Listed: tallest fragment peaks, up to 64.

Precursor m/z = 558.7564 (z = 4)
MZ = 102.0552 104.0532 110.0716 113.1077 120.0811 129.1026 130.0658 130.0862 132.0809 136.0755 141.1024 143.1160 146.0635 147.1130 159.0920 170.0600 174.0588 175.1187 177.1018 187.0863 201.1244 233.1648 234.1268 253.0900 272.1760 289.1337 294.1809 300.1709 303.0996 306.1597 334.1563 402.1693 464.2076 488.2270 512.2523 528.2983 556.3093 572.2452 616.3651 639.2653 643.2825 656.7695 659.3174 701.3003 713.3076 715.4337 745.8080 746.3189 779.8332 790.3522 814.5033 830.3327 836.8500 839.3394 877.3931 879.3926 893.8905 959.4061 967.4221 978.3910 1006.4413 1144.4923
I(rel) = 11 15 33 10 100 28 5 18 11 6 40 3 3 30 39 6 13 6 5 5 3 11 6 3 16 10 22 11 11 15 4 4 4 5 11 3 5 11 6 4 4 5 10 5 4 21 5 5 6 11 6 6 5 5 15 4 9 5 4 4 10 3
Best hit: IWFLDHNYHESMFSMFK
Confidence: confident
Error: -0.2 ppm
Bond coverage: 10 of 16
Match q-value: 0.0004
Measured neutral mass: 2230.996 Da
Residues whose order the peaks leave open: I1-W2, F3-L4, D5-Y8, S14-M15
Identified fragments: 102.0552 [imm. E]; 104.0532 [imm. M]; 110.0716 [imm. H]; 120.0811 [imm. F]; 129.1026 [y1-H2O]; 130.0862 [y1-NH3]; 136.0755 [imm. Y]; 147.1130 [y1]; 159.0920 [imm. W]; 272.1760 [a2]; 294.1809 [y2]; 300.1709 [b2]; 306.1597 [int(WF-CO)]; 334.1563 [int(WF)]; 512.2523 [y4]; 572.2452 [y9++]; 659.3174 [y5]; 713.3076 [b11-NH3++]; 790.3522 [y6]; 836.8500 [y13++]; 877.3931 [y7]; 1006.4413 [y8]

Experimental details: Digestion: trypsin. Tandem mass spectra were obtained on Q Exactive.